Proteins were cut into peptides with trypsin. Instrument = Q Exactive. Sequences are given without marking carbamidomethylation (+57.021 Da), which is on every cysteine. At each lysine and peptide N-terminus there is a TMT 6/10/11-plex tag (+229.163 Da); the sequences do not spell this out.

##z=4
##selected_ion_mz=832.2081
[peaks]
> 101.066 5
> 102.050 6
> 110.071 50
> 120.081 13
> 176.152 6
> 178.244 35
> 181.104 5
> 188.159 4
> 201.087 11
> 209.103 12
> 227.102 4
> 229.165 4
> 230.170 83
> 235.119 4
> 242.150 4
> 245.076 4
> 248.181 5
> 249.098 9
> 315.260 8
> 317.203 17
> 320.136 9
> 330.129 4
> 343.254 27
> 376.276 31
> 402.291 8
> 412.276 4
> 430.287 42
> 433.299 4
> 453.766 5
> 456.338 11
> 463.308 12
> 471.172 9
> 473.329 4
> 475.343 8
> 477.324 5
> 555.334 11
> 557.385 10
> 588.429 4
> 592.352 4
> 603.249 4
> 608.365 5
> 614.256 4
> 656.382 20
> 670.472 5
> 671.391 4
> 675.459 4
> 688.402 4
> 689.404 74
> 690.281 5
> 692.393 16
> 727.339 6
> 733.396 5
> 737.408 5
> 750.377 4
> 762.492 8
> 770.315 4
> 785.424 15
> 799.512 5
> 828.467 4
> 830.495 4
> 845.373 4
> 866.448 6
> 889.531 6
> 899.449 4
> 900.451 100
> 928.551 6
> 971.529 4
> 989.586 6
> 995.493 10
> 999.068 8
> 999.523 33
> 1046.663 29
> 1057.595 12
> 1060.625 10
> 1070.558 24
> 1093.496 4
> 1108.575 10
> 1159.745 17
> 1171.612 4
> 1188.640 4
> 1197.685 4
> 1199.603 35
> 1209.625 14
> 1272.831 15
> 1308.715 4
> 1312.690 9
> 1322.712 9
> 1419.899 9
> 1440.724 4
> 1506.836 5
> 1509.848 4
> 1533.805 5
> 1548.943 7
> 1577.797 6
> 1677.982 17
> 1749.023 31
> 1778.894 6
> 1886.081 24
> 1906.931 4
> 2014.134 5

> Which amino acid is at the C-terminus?
K, lysine.

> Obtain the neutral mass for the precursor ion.
3324.803 Da, the result of (m/z minus 1.00728) times 4.

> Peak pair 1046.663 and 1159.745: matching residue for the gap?
Gap: 113.082 | Match: leucine or isoleucine (L/I) | Residue mass: 113.084

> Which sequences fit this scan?
1. SLPEEDVAEIQHAEEFLIKPESK (99%)

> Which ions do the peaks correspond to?
- 376.276: y1
- 463.308: y2
- 592.352: y3
- 689.404: y4
- 1046.663: y5
- 1159.745: y6
- 1272.831: y7
- 1419.899: y8
- 1548.943: y9
- 1677.982: y10
- 1749.023: y11
- 1886.081: y12
- 2014.134: y13
- 317.203: b1
- 430.287: b2
- 656.382: b4
- 785.424: b5
- 900.451: b6
- 999.523: b7
- 1070.558: b8
- 1199.603: b9
- 1312.690: b10
- 1577.797: b12
- 1906.931: b15
- 671.391: y4-H2O
- 830.495: y10-H2O++
- 999.068: y13-NH3++
- 412.276: b2-H2O
- 402.291: a2
- 971.529: a7
- 1171.612: a9
- 201.087: internal AE
- 209.103: internal HA
- 227.102: internal PE
- 242.150: internal IQ
- 245.076: internal ED
- 330.129: internal AEE
- 471.172: internal PEED
- 110.071: imm H
- 120.081: imm F
- 230.170: whole tag